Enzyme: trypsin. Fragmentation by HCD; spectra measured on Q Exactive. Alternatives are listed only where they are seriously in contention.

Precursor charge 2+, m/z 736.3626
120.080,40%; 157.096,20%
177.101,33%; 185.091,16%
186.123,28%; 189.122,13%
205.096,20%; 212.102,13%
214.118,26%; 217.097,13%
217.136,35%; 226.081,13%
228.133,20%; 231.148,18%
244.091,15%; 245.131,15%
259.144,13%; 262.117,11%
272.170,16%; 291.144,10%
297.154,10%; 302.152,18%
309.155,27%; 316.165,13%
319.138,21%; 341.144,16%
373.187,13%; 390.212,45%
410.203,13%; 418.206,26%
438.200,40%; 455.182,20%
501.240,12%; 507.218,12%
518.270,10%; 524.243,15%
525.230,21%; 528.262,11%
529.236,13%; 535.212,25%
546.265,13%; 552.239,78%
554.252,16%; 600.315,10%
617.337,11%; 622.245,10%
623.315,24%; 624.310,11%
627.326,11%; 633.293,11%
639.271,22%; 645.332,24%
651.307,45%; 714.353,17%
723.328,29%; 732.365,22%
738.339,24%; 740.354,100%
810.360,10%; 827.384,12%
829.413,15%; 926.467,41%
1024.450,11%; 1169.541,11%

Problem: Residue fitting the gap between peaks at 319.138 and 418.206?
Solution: The gap equals 99.068 and corresponds to valine (V), which has a residue mass of 99.068.

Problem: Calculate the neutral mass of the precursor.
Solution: The value is 1470.711 Da, the product of (m/z − 1.00728) and 2.

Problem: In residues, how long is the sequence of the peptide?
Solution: It contains 15 residues.

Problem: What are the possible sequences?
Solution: GFGGVQVSPPNENVA (0.99)

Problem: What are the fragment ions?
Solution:
mz,ion
120.080,immonium F
177.101,a2
189.122,y2
205.096,b2
214.118,int GGV
262.117,b3
291.144,a4
309.155,int PPN
319.138,b4
341.144,int PNE
390.212,a5
418.206,b5
438.200,int PPNE
518.270,a6
529.236,b6-NH3
546.265,b6
552.239,int PPNEN
554.252,int PNENV
617.337,a7
627.326,b7-H2O
645.332,b7
651.307,int PPNENV
714.353,b8-H2O
723.328,y7-NH3
732.365,b8
740.354,y7
810.360,y8-NH3
827.384,y8
829.413,b9
926.467,b10

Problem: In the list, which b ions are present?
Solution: b2, b3, b4, b5, b6, b7, b8, b9 and b10.

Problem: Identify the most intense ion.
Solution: mz=740.354; ion=y7; description=the last 7 residues (PPNENVA), charge 1+